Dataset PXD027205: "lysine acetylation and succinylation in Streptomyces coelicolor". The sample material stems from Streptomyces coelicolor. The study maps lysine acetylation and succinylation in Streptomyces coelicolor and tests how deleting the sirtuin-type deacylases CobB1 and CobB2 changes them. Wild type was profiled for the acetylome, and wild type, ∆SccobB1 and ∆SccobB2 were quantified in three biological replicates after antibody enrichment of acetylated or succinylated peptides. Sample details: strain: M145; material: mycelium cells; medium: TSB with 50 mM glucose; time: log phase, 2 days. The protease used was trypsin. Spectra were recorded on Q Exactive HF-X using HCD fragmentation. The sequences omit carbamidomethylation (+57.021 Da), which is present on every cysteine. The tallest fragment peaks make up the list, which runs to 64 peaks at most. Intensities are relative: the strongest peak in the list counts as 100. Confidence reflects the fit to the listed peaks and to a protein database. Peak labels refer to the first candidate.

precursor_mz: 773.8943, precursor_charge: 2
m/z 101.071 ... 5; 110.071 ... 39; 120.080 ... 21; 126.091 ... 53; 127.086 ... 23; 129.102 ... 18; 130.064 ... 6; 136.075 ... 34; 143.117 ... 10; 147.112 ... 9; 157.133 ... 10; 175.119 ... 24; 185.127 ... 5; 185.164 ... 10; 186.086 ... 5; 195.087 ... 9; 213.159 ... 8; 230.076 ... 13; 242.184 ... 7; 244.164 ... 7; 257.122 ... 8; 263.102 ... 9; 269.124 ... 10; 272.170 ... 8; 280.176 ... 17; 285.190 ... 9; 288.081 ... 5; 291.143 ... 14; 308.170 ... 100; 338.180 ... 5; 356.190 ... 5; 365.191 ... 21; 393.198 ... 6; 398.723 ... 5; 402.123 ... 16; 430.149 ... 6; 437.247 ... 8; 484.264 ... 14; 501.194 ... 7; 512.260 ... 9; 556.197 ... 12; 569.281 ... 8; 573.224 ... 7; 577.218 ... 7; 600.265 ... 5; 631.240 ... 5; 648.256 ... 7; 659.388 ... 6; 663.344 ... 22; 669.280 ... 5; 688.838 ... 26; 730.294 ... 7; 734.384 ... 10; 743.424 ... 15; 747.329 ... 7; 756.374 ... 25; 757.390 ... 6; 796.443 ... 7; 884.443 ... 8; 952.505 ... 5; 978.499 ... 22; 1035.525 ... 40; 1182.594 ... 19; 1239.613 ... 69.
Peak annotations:
110.071: immonium H
120.080: immonium F
126.091: immonium K(ac)-NH3
136.075: immonium Y
143.117: a1
175.119: y1
195.087: int HG
280.176: a2
291.143: b2-NH3
308.170: b2
338.180: y2
365.191: b3
437.247: y3
484.264: a4
512.260: b4
569.281: b5
663.344: y5
688.838: y12 2+
734.384: y6
884.443: b8
978.499: y8
1035.525: y9
1182.594: y10
1239.613: y11
Leading candidate: K(+42.01)HGFGPFAPEVYR
Match confidence: 99%
Mods: acetylation on K1
Elemental formula: C74H103N19O18
Calculated mass: 1545.7728 Da
Precursor error: +0.8 ppm
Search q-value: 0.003
Specificity: one end was not made by the enzyme
Order not fixed by the main ion series: P6-F7, P9-E10